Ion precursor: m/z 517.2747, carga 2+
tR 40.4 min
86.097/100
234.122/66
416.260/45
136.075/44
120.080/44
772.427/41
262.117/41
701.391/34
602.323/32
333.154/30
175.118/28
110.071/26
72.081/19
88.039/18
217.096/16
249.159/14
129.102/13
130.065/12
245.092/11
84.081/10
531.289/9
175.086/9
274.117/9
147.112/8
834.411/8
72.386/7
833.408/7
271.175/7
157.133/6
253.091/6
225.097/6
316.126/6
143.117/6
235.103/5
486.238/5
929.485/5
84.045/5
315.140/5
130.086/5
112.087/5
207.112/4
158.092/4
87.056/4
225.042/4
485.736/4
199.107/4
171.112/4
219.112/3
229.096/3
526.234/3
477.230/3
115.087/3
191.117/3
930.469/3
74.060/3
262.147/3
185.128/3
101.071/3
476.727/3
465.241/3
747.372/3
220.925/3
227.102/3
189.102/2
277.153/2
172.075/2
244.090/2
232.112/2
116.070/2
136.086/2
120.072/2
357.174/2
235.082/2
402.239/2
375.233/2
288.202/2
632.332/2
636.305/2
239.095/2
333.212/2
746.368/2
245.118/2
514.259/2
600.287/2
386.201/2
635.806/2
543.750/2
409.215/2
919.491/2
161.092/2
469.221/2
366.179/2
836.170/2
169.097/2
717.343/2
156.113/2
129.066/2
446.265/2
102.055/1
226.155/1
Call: NFAVADGAIR
Conf.: 0.99
Mods: none
Mass error: -0.4 ppm
Bond coverage: 8 of 9
Order not shown by the fragments: G7-A8
Matched peaks: [(86.097, "Imm-L/I"), (234.122, "a2"), (416.260, "y4"), (120.080, "Imm-F"), (772.427, "y8"), (262.117, "b2"), (701.391, "y7"), (602.323, "y6"), (333.154, "b3"), (175.118, "y1"), (72.081, "Imm-V"), (88.039, "Imm-D"), (245.092, "b2-NH3"), (531.289, "y5"), (271.175, "y2-NH3"), (157.133, "internal-AI-CO"), (316.126, "b3-NH3"), (143.117, "internal-AV-CO"), (112.087, "Imm-R-NH3"), (158.092, "y1-NH3"), (87.056, "a1"), (171.112, "internal-AV"), (219.112, "internal-FA"), (191.117, "internal-FA-CO"), (185.128, "internal-AI"), (101.071, "internal-GA-CO"), (244.090, "internal-ADG"), (357.174, "internal-AVAD"), (288.202, "y2"), (514.259, "y5-NH3"), (919.491, "y9"), (129.066, "internal-GA")]

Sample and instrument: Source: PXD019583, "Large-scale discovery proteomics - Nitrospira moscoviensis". Sample organism: Nitrospira moscoviensis. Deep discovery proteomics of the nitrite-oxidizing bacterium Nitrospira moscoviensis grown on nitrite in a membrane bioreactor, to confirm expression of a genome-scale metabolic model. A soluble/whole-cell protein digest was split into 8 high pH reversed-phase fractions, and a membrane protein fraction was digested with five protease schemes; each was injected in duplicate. Recorded for this sample: run type: fraction series; strain: M-1; genome: NZ_CP011801.1; material: cells; medium: NOB mineral salts medium with nitrite; setting: membrane bioreactor, steady state; extract: soluble protein fraction, high pH reversed-phase fractionated; fraction: high pH fraction 3. The digesting enzyme was trypsin. Tandem mass spectra were obtained on Q Exactive.